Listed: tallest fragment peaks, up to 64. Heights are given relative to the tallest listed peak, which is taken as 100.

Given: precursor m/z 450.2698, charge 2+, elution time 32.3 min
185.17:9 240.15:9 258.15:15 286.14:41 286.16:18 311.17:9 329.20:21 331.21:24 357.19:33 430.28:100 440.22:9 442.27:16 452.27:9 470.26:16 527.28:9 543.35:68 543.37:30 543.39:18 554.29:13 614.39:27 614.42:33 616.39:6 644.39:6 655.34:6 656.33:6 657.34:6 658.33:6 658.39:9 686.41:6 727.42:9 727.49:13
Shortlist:
1. GDLAIVVGR	very strong
Modified residues: none | Precursor error: +1.6 ppm | Share of listed intensity explained: 61% | Neutral mass: 898.525 Da
Identified fragments: 258.15 a3; 286.14 b3; 331.21 y3; 357.19 b4; 430.28 y4; 442.27 a5; 452.27 b5-18; 470.26 b5; 543.35 y5; 614.39 y6; 727.49 y7

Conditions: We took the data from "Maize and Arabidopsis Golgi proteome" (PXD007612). Organisms in this study: Arabidopsis thaliana and Zea mays. Cleaved with trypsin. Instrument of acquisition: TripleTOF 5600.